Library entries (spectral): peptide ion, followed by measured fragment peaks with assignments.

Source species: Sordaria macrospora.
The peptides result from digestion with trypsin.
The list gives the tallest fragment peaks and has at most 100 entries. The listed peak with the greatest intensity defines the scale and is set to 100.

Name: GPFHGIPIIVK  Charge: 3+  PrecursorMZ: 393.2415
```text
84.079|10
86.097|36 [imm(L/I)]
98.097|6
110.071|16 [imm(H)]
115.086|5
120.065|3
120.081|4 [imm(F)]
126.436|1
126.458|2
126.477|1
127.087|18 [a2]
129.102|20 [y1-H2O]
130.086|16 [y1-NH3]
143.118|4
147.113|35 [y1]
155.081|6 [b2]
183.149|27 [int. IP-CO]
185.164|12 [int. IV-CO]
195.088|4 [int. HG]
195.149|5
199.180|1 [int. II-CO]
211.144|38 [int. IP]
212.114|3
213.159|5 [int. IV]
223.144|3
227.175|8 [int. II]
228.171|3 [y2-H2O]
240.141|16
246.181|29 [y2]
254.139|13
257.138|3 [int. FH-CO]
262.155|5
262.652|13
268.107|2
268.632|2
280.176|2
282.650|2
285.134|14 [int. FH]
290.161|2
297.145|12
301.796|8
301.840|3
302.148|1 [b3]
305.161|1 [b6^2+]
308.171|3 [int. HGI]
324.228|36 [int. IPI]
342.155|3 [int. FHG]
359.184|1
359.265|26 [y3]
370.149|7
370.209|6
381.241|1
382.186|1 [int. PFH]
395.299|6
411.210|2
423.295|9 [int. PIIV]
427.245|5
438.785|5 [y8^2+]
439.210|9 [b4]
455.237|2 [int. FHGI]
468.234|4 [a5]
472.349|20 [y4]
479.275|4
496.229|14 [b5]
507.267|4
512.259|5
524.299|3
552.290|2 [int. PFHGI]
564.295|2
569.402|92 [y5]
575.268|1
581.315|100 [a6]
591.298|2 [b6-H2O]
593.277|6
609.315|26 [b6]
665.371|2
677.369|2
678.368|17 [a7]
706.360|7 [b7]
739.503|6 [y7]
819.450|3 [b8]
911.454|3
```
Posterior probability: 99%

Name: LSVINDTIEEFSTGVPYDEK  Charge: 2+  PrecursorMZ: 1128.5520
```text
201.123|3 [b2]
228.135|2 [int. IN]
233.129|1
258.145|3 [y2-H2O]
276.155|6 [y2]
282.180|19 [b3-H2O]
300.192|9 [b3]
313.113|2 [int. NDT-H2O]
331.125|2 [int. NDT]
343.160|3 [int. IND]
376.150|7 [int. PYD]
385.280|3
391.182|7 [y3]
426.198|3
444.208|2 [int. INDT]
505.193|8 [int. PYDE]
523.203|2
554.244|2 [y4]
594.289|2
595.279|3
613.286|1
633.286|6 [y5-H2O]
651.298|100 [y5]
702.298|1
707.369|3
708.360|4
725.383|2 [b7-H2O]
726.376|3
743.390|2 [b7]
750.355|4
807.386|8 [y7]
838.452|1
908.435|8 [y8]
995.466|10 [y9]
1001.463|1
1114.533|1
1142.531|10 [y10]
1271.569|5 [y11]
1272.592|6
1383.590|1 [y12-NH3]
1400.626|7 [y12]
1401.616|10
1513.705|3 [y13]
1615.752|4
1730.735|3
1826.757|1
1843.811|9 [y16]
1956.879|1
```
Posterior probability: 99%